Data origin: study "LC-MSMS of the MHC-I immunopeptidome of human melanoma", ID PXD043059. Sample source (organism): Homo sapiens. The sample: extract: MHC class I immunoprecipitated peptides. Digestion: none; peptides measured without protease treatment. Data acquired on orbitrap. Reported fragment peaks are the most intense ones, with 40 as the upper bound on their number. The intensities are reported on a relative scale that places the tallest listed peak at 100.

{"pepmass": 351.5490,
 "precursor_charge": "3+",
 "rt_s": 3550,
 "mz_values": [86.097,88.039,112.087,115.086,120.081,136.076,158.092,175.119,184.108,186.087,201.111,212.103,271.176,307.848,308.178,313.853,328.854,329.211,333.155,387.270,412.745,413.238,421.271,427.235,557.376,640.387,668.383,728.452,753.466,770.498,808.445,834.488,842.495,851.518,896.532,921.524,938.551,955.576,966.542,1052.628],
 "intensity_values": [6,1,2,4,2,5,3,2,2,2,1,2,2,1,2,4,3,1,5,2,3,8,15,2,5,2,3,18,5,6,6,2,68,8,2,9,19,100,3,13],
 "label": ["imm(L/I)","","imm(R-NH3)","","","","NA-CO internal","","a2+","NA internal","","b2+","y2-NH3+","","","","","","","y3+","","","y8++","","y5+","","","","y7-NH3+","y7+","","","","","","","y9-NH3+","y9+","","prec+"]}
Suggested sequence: PNAGRGLVRL
Confidence: 0.99
Mods: none
Elemental formula: C45H81N17O12
Protein: DNA repair nuclease/redox regulator APEX1 (APEX1, P27695)
Residues: 173-182
Precursor neutral mass: 1051.625 Da
Order taken from the database: G4-R5, G6-L7, V8-L10